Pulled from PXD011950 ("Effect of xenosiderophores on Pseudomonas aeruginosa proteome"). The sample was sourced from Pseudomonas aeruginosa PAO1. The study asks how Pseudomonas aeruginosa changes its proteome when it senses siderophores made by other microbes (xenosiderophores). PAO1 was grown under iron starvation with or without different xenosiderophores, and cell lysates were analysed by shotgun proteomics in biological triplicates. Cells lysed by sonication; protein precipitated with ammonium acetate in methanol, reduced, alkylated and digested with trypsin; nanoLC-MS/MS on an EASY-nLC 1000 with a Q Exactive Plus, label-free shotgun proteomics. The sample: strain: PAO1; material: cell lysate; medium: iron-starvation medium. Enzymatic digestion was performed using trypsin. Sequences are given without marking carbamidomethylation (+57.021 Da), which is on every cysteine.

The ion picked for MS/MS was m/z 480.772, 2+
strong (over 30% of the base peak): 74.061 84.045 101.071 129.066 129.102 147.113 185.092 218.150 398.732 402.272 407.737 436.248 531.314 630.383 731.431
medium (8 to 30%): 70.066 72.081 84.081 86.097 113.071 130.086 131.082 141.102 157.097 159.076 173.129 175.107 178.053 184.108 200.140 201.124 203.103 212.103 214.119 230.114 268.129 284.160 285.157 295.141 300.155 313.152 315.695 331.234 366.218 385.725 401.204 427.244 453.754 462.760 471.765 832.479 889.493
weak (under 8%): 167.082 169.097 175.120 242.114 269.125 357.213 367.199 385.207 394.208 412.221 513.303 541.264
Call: AGTTVEALAK
Chance of being right: 0.99
Other contenders: none close
Explained intensity: 76%; Bonds covered: 9 of 9; Protein match: Acetyl-CoA acetyltransferase (atoB, Q9I2A8); Protein's organism: Pseudomonas aeruginosa; Measured neutral mass: 959.529 Da; Stretches of unproven order: none
Fragment ions:
- 72.081: immonium V
- 74.061: immonium T
- 84.045: immonium E-H2O
- 84.081: immonium K-NH3
- 86.097: immonium L/I
- 101.071: a_2
- 129.066: b_2
- 129.102: y_1-H2O
- 130.086: y_1-NH3
- 131.082: internal GT-CO
- 147.113: y_1
- 159.076: internal GT
- 175.107: internal TT-CO
- 185.092: internal TT-H2O
- 200.140: y_2-H2O
- 201.124: y_2-NH3
- 203.103: internal TT
- 212.103: b_3-H2O
- 218.150: y_2
- 230.114: b_3
- 300.155: internal VEA
- 313.152: b_4-H2O
- 315.695: y_6 2+
- 331.234: y_3
- 357.213: y_7-H2O 2+
- 366.218: y_7 2+
- 385.207: internal EALA
- 401.204: internal TVEA
- 402.272: y_4
- 407.737: y_8-H2O 2+
- 412.221: b_5-H2O
- 436.248: y_9-H2O 2+
- 471.765: precursor-H2O 2+
- 513.303: y_5-H2O
- 531.314: y_5
- 541.264: b_6-H2O
- 630.383: y_6
- 731.431: y_7
- 832.479: y_8
- 889.493: y_9